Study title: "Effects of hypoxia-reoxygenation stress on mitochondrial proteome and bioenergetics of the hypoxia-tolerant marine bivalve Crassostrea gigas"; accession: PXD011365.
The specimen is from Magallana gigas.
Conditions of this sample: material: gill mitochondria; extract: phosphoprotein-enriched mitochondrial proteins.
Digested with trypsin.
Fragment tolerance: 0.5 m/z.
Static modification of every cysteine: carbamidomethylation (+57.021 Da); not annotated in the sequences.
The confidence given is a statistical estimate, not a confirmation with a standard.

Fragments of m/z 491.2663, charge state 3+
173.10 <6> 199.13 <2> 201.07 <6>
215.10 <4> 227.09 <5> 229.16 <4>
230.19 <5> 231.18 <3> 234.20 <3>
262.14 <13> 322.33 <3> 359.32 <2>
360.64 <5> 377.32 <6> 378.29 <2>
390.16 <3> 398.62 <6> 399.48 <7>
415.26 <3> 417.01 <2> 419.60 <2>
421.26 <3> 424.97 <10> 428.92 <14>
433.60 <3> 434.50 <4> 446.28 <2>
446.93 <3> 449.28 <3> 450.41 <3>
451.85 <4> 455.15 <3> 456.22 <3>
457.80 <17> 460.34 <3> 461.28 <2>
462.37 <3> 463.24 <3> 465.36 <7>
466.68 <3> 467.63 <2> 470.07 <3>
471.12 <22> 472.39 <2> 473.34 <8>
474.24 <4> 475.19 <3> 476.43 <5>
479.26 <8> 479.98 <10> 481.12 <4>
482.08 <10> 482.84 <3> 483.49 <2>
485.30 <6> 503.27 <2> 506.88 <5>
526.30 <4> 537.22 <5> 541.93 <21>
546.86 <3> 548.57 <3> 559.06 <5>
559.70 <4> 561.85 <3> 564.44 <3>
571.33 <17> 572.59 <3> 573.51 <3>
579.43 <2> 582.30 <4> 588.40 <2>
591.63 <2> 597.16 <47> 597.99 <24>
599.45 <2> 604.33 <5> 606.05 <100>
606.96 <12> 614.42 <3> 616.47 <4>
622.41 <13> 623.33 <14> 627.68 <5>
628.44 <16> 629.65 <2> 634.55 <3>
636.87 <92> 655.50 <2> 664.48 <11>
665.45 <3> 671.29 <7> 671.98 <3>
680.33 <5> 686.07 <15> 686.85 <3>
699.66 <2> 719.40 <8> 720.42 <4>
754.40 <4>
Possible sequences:
  TCQIIHLNAVFR (99%)
Formula: C65H106N20O17S
Monoisotopic mass: 1470.7766 Da
Error: +0.4 ppm
Intensity explained: 27%
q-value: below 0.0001
Precursor neutral mass: 1470.777 Da
Residues whose order the peaks leave open: L7-A9, V10-R12
What each peak is: y3+ (421.26) | y6+ (719.40) | y7++ (428.92) | y9++ (541.93) | y10++ (606.05) | y11++ (686.07) | y11+++ (457.80) | b2+ (262.14) | b3+ (390.16) | b4+ (503.27) | b7-H2O++ (424.97) | y6+ isotope (720.42)